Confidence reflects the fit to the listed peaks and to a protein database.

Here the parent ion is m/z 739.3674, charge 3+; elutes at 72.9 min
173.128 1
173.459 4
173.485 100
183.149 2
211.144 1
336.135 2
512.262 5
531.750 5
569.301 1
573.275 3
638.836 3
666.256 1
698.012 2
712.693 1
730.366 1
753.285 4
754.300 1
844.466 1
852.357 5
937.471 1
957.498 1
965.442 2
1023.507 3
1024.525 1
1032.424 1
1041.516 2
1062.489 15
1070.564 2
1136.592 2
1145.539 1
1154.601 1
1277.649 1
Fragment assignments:
1062.489	y9
852.357	y7
512.262	b9-H2O++
531.750	y9++
753.285	y6
1023.507	b9-H2O
1136.592	b10-H2O
336.135	y2
1041.516	b9
965.442	y8
569.301	b10-NH3++
1154.601	b10
666.256	y5
Possible sequences:
1. TPDK(+58.01)LQQATLPIVSNTDC(+58.01)R: 35%

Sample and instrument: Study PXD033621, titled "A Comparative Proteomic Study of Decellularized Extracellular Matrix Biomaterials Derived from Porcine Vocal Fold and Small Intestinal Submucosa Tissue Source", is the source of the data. Sample origin: Sus scrofa. Conditions of this sample: material: vocal fold; treatment: decellularized. The protease used was trypsin. Recorded on Orbitrap Fusion.